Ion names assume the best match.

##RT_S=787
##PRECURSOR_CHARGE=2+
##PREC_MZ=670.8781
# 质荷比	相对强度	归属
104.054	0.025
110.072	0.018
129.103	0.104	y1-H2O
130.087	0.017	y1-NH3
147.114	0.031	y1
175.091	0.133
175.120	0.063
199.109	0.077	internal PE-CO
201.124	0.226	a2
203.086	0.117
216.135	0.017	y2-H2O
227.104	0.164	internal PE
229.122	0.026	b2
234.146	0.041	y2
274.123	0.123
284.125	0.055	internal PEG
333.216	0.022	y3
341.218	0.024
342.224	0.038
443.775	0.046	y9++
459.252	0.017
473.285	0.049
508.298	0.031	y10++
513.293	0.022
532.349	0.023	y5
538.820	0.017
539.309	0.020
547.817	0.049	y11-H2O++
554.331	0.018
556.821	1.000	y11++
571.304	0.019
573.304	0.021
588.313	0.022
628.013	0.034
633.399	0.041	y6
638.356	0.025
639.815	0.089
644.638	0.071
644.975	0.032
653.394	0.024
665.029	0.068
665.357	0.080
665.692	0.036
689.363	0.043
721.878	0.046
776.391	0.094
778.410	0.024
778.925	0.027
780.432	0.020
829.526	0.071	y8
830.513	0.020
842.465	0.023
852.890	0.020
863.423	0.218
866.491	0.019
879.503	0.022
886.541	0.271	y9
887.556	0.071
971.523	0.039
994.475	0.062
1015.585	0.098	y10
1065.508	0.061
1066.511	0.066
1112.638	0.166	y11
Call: DIPEGPVTAKVSK (99%)
Modified residues: none
Elemental formula: C59H101N15O20
Error: +5.2 ppm
Backbone bonds with an ion: 9 of 12
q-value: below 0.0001
Protein match: NADH-quinone oxidoreductase subunit D (nuoD, A0A8S0X0P8)
Measured neutral mass: 1339.742 Da
Residues whose order the peaks leave open: D1-I2, P6-V7, A9-K10

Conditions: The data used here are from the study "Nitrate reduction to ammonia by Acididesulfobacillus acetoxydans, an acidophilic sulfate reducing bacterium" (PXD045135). Species of origin: Acididesulfobacillus acetoxydans. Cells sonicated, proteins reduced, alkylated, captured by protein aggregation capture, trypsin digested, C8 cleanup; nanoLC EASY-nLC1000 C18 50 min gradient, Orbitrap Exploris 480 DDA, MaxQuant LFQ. Experimental condition: strain: DSM 29876; material: cells; medium: anoxic basal medium with glycerol and yeast extract; time: mid-exponential phase; treatment: nitrate as electron acceptor (20 mM nitrate). The sample was digested using trypsin. The mass spectrometer used was Orbitrap Exploris 480, with HCD as the fragmentation method.